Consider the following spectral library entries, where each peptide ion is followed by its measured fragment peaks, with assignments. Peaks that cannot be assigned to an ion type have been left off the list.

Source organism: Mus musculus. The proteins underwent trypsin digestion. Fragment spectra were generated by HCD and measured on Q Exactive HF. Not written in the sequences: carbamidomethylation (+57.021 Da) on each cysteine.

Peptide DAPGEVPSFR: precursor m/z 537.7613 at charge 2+
120.081 65 immonium F
159.076 27 a2
175.118 57 y1
284.123 61 b3
383.190 16 PGEV internal
444.730 31 y8^2
506.271 100 y4
605.341 32 y5
791.399 68 y7
888.448 23 y8
Estimated probability: 0.99

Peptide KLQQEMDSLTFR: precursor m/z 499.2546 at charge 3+
120.081 46 immonium F
158.092 14 y1-NH3
175.118 72 y1
322.189 25 y2
370.242 15 b3
423.233 100 y3
481.273 16 b4-NH3
536.316 25 y4
610.321 19 b5-NH3
623.349 46 y5
627.343 29 b5
738.375 46 y6
851.411 15 y7-H2O
Estimated probability: 0.99

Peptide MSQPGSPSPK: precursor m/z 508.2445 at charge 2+
129.102 28 y1-H2O
147.112 19 y1
191.084 11 a2
226.154 10 y2-H2O
244.165 34 y2
329.126 14 b3-H2O
390.205 14 y8-H2O^2
428.249 21 y4
572.302 11 y6
669.354 100 y7
Estimated probability: 0.99